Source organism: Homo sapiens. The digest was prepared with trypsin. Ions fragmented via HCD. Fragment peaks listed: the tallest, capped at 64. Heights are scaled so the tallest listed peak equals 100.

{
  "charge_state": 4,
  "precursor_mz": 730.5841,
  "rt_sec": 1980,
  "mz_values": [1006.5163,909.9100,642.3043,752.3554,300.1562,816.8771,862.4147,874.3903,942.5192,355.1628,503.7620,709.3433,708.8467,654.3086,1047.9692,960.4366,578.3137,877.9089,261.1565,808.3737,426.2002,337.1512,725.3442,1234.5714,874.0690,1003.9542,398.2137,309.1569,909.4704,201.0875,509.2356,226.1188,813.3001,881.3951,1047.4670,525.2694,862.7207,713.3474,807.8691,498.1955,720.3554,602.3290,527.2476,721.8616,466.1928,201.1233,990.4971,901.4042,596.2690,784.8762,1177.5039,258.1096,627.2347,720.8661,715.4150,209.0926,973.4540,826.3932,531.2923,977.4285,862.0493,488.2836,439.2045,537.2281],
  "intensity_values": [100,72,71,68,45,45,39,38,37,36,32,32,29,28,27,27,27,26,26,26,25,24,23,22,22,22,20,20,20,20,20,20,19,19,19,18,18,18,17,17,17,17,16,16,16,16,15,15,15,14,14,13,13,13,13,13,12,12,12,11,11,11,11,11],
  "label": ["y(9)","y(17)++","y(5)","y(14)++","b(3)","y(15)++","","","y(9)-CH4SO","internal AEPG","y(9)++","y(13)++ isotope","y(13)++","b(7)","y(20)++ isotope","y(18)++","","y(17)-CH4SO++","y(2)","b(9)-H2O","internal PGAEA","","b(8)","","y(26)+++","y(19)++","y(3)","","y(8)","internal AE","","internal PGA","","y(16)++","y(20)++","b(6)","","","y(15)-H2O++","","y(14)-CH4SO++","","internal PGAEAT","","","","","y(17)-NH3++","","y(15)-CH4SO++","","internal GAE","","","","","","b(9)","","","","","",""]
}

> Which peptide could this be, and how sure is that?
VAEPGAEATSSTGEESGSEHPPAVPM[Oxidation]HNK (99%)